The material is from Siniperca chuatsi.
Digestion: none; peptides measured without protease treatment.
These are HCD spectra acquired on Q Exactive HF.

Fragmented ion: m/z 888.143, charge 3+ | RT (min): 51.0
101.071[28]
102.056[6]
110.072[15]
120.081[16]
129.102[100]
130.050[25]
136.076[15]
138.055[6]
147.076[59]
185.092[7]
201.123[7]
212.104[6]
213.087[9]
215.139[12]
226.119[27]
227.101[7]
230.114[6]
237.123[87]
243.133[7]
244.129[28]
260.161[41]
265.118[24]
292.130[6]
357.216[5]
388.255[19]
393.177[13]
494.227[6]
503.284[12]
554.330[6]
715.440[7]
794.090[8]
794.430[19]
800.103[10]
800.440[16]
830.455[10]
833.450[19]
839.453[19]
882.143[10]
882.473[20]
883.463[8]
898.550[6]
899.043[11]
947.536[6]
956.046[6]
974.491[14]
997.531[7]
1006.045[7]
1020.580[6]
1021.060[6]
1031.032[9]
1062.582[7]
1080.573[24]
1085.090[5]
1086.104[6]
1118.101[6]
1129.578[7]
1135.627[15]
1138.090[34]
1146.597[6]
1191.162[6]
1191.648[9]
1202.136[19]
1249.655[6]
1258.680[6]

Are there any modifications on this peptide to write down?
No modifications to list.

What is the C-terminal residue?
Glutamine, Q.

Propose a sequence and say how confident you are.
{"TYQTEEDKKNVVRLQDLVDKLQ": "very strong"}

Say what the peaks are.
y1 147.076 | y2 260.161 | y3 388.255 | y4 503.284 | y6 715.440 | y7 830.455 | y15++ 898.550 | y16++ 956.046 | y17++ 1020.580 | y18++ 1085.090 | y19++ 1135.627 | y20+++ 800.103 | b2 265.118 | b3 393.177 | b4 494.227 | b16++ 974.491 | b17++ 1031.032 | b18++ 1080.573 | b19++ 1138.090 | b20++ 1202.136 | b21++ 1258.680 | y1-NH3 130.050 | y2-NH3 243.133 | y16-NH3++ 947.536 | b19-NH3++ 1129.578 | b21-H2O++ 1249.655 | a2 237.123 | parent-H2O+++ 882.143 | parent-NH3+++ 882.473 | internal-QT-H2O 212.104 | internal-QT 230.114 | internal-DK 244.129 | internal-YQ 292.130 | internal-DKL 357.216 | immonium Q 101.071 | immonium E 102.056 | immonium Y 136.076 | y20+++ isotope 800.440